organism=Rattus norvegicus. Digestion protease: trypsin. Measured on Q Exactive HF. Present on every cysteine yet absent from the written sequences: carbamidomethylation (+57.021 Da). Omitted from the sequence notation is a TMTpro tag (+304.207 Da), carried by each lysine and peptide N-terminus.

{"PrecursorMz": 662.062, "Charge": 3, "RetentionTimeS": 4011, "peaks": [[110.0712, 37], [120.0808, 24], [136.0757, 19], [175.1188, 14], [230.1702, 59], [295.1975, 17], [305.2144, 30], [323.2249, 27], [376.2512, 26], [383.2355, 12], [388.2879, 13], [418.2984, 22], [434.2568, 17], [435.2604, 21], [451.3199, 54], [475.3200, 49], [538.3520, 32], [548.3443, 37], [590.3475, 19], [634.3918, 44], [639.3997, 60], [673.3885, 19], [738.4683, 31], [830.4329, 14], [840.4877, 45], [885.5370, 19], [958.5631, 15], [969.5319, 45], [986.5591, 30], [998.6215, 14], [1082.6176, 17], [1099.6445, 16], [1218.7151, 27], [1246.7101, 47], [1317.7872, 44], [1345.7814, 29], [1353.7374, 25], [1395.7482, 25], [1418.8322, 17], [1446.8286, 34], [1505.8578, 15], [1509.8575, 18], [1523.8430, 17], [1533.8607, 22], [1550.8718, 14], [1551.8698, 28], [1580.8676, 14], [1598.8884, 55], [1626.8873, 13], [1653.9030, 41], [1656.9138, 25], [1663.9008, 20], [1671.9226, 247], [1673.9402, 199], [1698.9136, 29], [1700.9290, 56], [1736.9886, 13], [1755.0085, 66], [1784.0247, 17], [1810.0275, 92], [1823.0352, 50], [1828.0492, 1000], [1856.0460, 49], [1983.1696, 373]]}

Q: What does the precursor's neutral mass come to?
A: 1983.164 Da, from (m/z − 1.00728) × 3.

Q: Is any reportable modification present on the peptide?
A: Nope.

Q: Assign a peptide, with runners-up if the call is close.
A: AVPREELFVTSK [99%]

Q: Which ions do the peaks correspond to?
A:
120.0808  Imm-F
305.2144  cleaved tag
376.2512  b1+
451.3199  y1+
475.3200  b2+
538.3520  y2+
639.3997  y3+
673.3885  b9++
738.4683  y4+
840.4877  b5-NH3+
885.5370  y5+
958.5631  a6+
969.5319  b6-NH3+
986.5591  b6+
998.6215  y6+
1082.6176  b7-NH3+
1099.6445  b7+
1218.7151  a8+
1246.7101  b8+
1317.7872  a9+
1345.7814  b9+
1418.8322  a10+
1446.8286  b10+
1505.8578  a11+
1509.8575  y10+
1533.8607  b11+

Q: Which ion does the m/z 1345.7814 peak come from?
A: m/z 1345.7814, ion b9+, the first 9 residues (AVPREELFV), charge 1+.

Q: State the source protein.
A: Aldo-keto reductase family 1 member A1 (Akr1a1, P51635), residues 69 to 80.

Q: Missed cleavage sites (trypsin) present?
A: The sequence shows 1: after R4.

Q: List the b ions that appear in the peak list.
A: b1, b2, b6, b7, b8, b9, b10 and b11.